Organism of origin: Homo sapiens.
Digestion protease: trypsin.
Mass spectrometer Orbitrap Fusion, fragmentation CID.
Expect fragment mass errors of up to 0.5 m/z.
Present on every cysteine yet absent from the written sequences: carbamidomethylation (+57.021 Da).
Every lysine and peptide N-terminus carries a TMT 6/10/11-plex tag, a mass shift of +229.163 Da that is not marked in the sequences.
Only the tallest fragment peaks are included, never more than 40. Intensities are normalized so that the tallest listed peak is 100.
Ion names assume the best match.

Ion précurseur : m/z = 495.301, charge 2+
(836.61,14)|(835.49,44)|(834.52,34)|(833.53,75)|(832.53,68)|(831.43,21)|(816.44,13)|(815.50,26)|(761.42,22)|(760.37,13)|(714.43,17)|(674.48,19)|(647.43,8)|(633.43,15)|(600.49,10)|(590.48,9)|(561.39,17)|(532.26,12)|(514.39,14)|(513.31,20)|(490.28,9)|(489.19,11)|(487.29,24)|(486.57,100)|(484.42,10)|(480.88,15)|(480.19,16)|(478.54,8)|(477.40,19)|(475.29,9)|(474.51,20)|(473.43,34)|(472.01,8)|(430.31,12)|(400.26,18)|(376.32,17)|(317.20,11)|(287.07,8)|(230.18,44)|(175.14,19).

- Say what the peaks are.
  * 175.14 = y1
* 230.18 = y4-H2O++
* 400.26 = b2
* 486.57 = precursor-H2O++
* 513.31 = b3
* 590.48 = y5
* 600.49 = b4
* 714.43 = b5
* 815.50 = b6
* 816.44 = b6 13C

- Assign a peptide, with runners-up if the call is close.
  1. GIISNTR (98%)

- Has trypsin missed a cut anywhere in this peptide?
  The peptide contains none.